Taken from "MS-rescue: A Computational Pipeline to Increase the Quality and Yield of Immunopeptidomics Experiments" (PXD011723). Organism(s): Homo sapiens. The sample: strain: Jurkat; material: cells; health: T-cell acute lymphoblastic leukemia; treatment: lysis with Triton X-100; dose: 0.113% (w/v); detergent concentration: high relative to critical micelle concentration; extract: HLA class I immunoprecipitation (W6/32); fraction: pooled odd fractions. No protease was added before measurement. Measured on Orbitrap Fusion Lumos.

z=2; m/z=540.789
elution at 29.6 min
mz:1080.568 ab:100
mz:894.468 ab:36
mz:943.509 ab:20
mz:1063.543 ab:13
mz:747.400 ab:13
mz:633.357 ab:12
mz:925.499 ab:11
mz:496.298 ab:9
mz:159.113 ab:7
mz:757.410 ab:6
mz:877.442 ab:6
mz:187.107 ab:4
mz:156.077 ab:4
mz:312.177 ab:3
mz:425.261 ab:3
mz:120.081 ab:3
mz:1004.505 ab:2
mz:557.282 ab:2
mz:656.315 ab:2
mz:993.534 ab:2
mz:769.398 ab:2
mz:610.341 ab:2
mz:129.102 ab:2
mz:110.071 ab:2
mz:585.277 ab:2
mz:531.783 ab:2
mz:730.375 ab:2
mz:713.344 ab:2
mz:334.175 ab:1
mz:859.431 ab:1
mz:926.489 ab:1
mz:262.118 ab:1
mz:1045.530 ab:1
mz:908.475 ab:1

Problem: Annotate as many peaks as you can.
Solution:
mz,ion
156.08,y1
312.18,y2
425.26,y3
496.30,y4
633.36,y5
747.40,y6
894.47,y7
993.53,y8
187.11,b2
334.18,b3
585.28,b5
656.32,b6
769.40,b7
925.50,b8
730.38,y6-17
877.44,y7-17
908.48,b8-17
159.11,a2
557.28,a5
531.78,p-18^2
1080.57,p
262.12,internal-FN
110.07,imm. H
120.08,imm. F

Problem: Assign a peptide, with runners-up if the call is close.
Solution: SVFNHAIRH
Estimated probability: 0.99

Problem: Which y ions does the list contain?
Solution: y1, y2, y3, y4, y5, y6, y7 and y8.

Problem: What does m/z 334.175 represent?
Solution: The m/z 334.175 peak is b3, meaning the first 3 residues (SVF), charge 1+.